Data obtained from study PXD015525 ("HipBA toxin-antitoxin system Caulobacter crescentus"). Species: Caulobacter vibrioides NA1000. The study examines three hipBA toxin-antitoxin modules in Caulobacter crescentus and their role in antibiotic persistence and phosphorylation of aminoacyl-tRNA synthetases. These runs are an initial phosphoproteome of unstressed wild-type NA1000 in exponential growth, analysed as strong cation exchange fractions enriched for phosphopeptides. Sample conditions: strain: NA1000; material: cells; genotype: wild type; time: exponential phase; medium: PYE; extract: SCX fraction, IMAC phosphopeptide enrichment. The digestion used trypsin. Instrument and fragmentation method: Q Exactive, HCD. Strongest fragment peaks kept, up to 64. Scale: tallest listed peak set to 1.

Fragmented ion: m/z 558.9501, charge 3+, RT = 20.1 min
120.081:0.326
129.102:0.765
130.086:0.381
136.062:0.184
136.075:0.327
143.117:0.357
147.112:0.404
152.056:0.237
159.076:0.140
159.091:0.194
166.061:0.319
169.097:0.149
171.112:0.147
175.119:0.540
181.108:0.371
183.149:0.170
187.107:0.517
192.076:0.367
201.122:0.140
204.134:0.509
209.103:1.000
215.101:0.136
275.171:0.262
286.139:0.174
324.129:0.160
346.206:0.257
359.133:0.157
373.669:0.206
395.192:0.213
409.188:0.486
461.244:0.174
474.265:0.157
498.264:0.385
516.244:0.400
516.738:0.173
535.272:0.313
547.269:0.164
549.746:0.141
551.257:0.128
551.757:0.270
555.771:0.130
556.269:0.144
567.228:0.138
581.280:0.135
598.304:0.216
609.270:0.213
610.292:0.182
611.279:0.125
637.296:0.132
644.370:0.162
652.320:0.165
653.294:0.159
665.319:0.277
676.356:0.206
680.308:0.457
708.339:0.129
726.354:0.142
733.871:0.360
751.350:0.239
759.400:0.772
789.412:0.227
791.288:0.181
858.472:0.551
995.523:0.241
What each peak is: 129.10 [y1-18], 130.09 [y1-17], 143.12 [int AV-28], 147.11 [y1], 159.09 [imm(W)], 171.11 [int AV], 181.11 [a2], 187.11 [y2-17], 204.13 [y2], 209.10 [b2], 215.10 [int VD], 275.17 [y3], 286.14 [int VDA], 324.13 [b3], 346.21 [y4], 359.13 [int DGW], 409.19 [b7(2+)], 474.27 [y5], 498.26 [y10(2+)], 516.24 [b9(2+)], 535.27 [y15(3+)], 551.76 [b10(2+)], 567.23 [b5], 644.37 [y7], 652.32 [a6], 665.32 [b12(2+)], 676.36 [y13(2+)], 680.31 [b6], 733.87 [y14(2+)], 759.40 [y8], 858.47 [y9], 995.52 [y10]
Candidate sequences:
#1 AHDGWLHVDAVQAAGK - secure, 99%
Modified residues: none | Elemental formula: C74H111N23O22 | Intensity explained: 63% | Backbone bonds with an ion: 14 of 15 | Order taken from the database: G4-W5